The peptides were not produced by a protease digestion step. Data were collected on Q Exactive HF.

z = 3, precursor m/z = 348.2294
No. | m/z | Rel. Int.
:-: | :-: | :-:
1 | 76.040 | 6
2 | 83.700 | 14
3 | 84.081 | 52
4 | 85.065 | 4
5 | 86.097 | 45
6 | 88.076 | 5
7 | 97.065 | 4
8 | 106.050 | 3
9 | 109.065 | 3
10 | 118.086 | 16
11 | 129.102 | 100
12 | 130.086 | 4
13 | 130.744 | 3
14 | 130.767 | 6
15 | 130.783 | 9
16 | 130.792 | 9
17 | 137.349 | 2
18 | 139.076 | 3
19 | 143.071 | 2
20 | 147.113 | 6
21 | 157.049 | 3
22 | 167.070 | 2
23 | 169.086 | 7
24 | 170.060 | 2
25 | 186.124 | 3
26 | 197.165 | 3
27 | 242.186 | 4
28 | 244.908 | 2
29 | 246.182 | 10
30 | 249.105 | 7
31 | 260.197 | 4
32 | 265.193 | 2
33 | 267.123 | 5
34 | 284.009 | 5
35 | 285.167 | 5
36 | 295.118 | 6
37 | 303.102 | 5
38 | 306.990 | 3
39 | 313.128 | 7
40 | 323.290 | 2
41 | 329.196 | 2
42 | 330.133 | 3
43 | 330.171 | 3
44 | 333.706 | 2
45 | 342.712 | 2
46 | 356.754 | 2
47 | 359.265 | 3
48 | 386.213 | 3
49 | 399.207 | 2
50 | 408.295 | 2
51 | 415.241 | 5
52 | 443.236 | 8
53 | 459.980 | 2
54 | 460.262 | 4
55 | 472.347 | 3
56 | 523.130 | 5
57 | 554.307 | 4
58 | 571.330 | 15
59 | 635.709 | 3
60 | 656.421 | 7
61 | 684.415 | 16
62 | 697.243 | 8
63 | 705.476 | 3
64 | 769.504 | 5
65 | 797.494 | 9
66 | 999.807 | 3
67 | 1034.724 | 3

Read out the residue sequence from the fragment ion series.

Precursor (3+) at m/z 348.2294: neutral mass 1041.666 Da.

Reading from the C-terminal end, the y series starts at water plus a proton (19.018):
y1 118.086: +99.068 = V
y2 246.182: +128.096 = K
y3 359.265: +113.083 = L/I
y4 472.347: +113.082 = L/I
The last y ion falls 570.33 short of MH+, which corresponds to a stretch that the mass alone does not identify

Series: b; read from: N-terminus; start: a proton (1.007):
b2 285.167: +284.160 = a gap (could be Q + R, in either order)
b3 386.213: +101.046 = T
b4 443.236: +57.023 = G
b5 571.330: +128.094 = K
b6 684.415: +113.085 = L/I
b7 797.494: +113.079 = L/I
(MH+ - H2O) less the final b ion: 227.17 = a gap (could be K + V, in either order)

What the steps support is <gap 284.160>TGKLLKV; they leave the rest open. L = Leu or Ile.

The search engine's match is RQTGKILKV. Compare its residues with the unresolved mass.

284.160 = RQ (calculated 284.160)
Peptide mass: 1041.666 Da (calculated).

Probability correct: 99%
Fragment annotation:
| m/z | ion |
|---|---|
| 84.081 | imm(K-NH3) |
| 86.097 | imm(L/I) |
| 684.415 | b6 |
| 118.086 | y1 |
| 571.330 | b5 |
| 246.182 | y2 |
| 797.494 | b7 |
| 443.236 | b4 |
| 656.421 | a6 |
| 769.504 | a7 |
| 285.167 | b2 |
| 415.241 | a4 |
| 554.307 | b5-NH3 |
| 472.347 | y4 |
| 386.213 | b3 |
| 359.265 | y3 |
| 333.706 | b6-H2O 2+ |
| 342.712 | b6 2+ |